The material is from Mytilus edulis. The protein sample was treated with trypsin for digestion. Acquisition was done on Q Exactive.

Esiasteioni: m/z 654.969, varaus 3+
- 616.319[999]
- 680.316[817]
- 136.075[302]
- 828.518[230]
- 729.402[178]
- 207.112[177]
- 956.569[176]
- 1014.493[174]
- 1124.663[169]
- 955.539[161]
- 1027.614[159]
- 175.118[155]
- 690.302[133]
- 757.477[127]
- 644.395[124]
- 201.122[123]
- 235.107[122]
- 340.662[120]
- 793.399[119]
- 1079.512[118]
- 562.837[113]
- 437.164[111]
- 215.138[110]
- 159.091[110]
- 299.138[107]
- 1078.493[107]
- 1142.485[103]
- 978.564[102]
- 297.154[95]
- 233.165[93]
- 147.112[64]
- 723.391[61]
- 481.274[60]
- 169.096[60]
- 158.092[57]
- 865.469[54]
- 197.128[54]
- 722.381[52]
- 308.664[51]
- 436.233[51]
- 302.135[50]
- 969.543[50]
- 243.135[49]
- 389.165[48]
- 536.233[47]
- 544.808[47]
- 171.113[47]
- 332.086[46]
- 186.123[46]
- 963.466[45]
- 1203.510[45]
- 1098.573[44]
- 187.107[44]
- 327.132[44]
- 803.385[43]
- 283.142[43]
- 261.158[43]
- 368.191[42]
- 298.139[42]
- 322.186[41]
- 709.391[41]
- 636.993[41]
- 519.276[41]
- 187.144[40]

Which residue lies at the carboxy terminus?
Arginine, R.

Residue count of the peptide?
Peptide length = 17 residues.

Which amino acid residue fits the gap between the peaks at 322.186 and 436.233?
The peaks are 114.047 apart, matching asparagine (N) with residue mass 114.043.

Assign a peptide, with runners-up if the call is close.
FSSDVATIDSM(ox)LPM(ox)NFR
Probability correct: 0.99
Not ruled out: none

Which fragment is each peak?
158.09 [y(1)-NH3] | 175.12 [y(1)] | 207.11 [a(2)] | 235.11 [b(2)] | 302.14 [int SDV] | 308.66 [y(5)-CH4SO++] | 322.19 [y(2)] | 340.66 [y(5)++] | 389.17 [int SSDV] | 436.23 [y(3)] | 437.16 [b(4)] | 536.23 [b(5)] | 616.32 [y(5)-CH4SO] | 680.32 [y(5)] | 690.30 [b(7)-H2O] | 729.40 [y(6)-CH4SO] | 793.40 [y(6)] | 803.39 [b(8)-H2O] | 963.47 [y(8)-CH4SO] | 1078.49 [y(9)-CH4SO] | 1142.49 [y(9)]